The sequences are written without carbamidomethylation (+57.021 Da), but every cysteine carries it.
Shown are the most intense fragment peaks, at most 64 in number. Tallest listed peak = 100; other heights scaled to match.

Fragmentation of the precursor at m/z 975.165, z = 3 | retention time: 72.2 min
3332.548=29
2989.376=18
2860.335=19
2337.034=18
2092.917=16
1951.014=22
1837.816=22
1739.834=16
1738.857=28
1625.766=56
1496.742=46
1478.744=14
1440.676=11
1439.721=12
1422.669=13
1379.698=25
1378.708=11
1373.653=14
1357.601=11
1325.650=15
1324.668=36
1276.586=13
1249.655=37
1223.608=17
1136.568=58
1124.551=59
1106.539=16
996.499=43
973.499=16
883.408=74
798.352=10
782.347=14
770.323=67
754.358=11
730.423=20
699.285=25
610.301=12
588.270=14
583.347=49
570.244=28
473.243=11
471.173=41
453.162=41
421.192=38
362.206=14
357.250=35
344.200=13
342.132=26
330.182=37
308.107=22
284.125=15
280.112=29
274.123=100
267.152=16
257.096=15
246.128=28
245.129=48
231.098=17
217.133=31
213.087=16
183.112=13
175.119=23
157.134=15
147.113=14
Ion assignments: 147.113 [y1]; 213.087 [b2-H2O]; 231.098 [b2]; 284.125 [b3-H2O]; 362.206 [y4]; 1422.669 [y13]
First choice: ETAVFINISRGDVVNQDDLYQALASGK (weak, 60%)

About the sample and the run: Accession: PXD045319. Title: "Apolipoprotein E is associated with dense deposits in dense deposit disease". The sample was taken from Homo sapiens. Sample conditions: material: laser-microdissected glomeruli (FFPE kidney biopsy); clinical group: C3 glomerulonephritis. enzyme=trypsin.